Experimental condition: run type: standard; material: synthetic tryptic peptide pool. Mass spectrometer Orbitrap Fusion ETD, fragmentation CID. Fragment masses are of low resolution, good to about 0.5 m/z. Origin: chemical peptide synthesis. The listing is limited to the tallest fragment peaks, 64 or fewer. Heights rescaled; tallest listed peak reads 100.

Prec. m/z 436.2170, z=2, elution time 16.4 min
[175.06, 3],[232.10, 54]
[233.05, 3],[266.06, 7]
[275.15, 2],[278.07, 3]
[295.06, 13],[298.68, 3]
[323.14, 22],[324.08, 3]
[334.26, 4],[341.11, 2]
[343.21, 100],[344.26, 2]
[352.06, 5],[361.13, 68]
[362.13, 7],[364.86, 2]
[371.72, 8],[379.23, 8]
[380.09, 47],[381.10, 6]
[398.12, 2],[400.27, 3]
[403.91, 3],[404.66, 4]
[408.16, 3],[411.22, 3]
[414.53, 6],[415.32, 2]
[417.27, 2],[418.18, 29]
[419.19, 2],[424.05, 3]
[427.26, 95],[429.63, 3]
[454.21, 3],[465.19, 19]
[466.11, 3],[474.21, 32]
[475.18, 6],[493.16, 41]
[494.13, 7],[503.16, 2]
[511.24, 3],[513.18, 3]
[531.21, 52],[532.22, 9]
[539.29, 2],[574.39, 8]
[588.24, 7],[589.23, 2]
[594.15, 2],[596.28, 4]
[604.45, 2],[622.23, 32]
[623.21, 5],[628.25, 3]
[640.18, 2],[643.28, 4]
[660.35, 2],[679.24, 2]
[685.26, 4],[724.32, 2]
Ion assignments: 175.06 is y1 | 232.10 is y2 | 295.06 is y6 2+ | 323.14 is b4-H2O | 341.11 is b4 | 343.21 is y7 2+ | 361.13 is y3 | 362.13 is y3 13C | 371.72 is y8 2+ | 380.09 is b5-H2O | 381.10 is b5-H2O 13C | 398.12 is b5 | 427.26 is precursor-H2O 2+ | 474.21 is y4 | 475.18 is y4 13C | 493.16 is b6-H2O | 494.13 is b6-H2O 13C | 511.24 is b6 | 513.18 is y5-H2O | 531.21 is y5 | 532.22 is y5 13C | 588.24 is y6 | 589.23 is y6 13C | 622.23 is b7-H2O | 623.21 is b7-H2O 13C | 640.18 is b7 | 679.24 is b8-H2O | 685.26 is y7 | 724.32 is y8-H2O
Top hit: EGPGGLEGR
ID confidence: 99%
Precursor mass error: -0.1 ppm
Share of listed intensity explained: 80%
Backbone bonds with an ion: 8 of 8
Observed mass: 870.419 Da